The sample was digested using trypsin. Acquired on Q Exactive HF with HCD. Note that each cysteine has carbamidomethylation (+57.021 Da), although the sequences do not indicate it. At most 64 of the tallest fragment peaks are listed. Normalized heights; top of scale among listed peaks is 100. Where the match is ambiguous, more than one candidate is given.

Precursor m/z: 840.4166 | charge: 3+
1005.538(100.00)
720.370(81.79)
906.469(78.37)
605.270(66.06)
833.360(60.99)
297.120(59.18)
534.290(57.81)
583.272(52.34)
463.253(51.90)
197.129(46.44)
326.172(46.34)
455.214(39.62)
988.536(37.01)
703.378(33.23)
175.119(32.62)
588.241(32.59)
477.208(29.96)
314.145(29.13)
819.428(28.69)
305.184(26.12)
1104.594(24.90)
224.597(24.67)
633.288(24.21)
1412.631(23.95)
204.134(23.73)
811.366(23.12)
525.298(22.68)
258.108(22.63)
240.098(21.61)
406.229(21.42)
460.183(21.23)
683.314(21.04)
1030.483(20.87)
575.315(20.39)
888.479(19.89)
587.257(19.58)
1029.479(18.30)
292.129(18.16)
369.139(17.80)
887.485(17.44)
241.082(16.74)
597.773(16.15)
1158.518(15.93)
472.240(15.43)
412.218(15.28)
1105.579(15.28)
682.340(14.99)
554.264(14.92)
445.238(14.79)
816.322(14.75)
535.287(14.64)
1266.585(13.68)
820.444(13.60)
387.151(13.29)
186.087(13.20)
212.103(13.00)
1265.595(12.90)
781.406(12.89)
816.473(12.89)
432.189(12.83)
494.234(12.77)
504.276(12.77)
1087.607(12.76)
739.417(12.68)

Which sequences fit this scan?
#1 QGQYQPMPVEEQVVSVWAGTTGK (confidence 99%)

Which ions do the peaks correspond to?
204.13: y2
305.18: y3
406.23: y4
463.25: y5
534.29: y6
720.37: y7
819.43: y8
906.47: y9
1005.54: y10
1104.59: y11
186.09: b2
314.15: b3
477.21: b4
605.27: b5
833.36: b7
1029.48: b9
1158.52: b10
445.24: y5-H2O
297.12: b3-NH3
460.18: b4-NH3
587.26: b5-H2O
588.24: b5-NH3
816.32: b7-NH3
197.13: internal PV
240.10: internal EQ-H2O
258.11: internal EQ
292.13: internal QY
326.17: internal PVE
369.14: internal EEQ-H2O
387.15: internal EEQ
455.21: internal PVEE
554.26: internal PMPVE
583.27: internal PVEEQ
682.34: internal PVEEQV
1030.48: b9+i

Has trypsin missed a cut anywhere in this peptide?
Count: 0.